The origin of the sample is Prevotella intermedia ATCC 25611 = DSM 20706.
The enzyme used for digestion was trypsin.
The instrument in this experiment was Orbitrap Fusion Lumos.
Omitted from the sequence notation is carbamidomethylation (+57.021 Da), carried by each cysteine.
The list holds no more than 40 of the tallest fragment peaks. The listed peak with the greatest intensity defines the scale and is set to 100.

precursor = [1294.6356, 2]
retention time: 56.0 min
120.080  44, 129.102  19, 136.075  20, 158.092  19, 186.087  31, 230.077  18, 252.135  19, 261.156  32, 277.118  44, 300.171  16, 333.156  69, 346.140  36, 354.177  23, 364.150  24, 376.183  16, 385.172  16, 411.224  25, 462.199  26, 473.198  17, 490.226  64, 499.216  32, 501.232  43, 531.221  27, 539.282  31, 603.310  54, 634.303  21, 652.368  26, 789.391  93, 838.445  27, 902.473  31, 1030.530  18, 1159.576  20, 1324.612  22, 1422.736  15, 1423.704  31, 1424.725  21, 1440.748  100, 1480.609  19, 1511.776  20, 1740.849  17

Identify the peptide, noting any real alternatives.
* NAFESVSLDNAPALEQLWLNDNK (confidence 0.99)

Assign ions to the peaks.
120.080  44 imm F, 129.102  19 y1-H2O, 136.075  20 unknown, 158.092  19 a2, 186.087  31 b2, 230.077  18 int. DN, 252.135  19 unknown, 261.156  32 y2, 277.118  44 int. FE, 300.171  16 int. LW, 333.156  69 b3, 346.140  36 int. FES-H2O, 354.177  23 int. NAPA, 364.150  24 int. FES, 376.183  16 y3, 385.172  16 unknown, 411.224  25 int. PALE, 462.199  26 b4, 473.198  17 y4-NH3, 490.226  64 y4, 499.216  32 unknown, 501.232  43 unknown, 531.221  27 b5-H2O, 539.282  31 int. PALEQ, 603.310  54 y5, 634.303  21 unknown, 652.368  26 int. PALEQL, 789.391  93 y6, 838.445  27 unknown, 902.473  31 y7, 1030.530  18 y8, 1159.576  20 y9, 1324.612  22 unknown, 1422.736  15 y12-H2O, 1423.704  31 unknown, 1424.725  21 unknown, 1440.748  100 y12, 1480.609  19 unknown, 1511.776  20 y13, 1740.849  17 y15

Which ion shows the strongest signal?
m/z 1440.748: y12, the last 12 residues (PALEQLWLNDNK), charge 1+.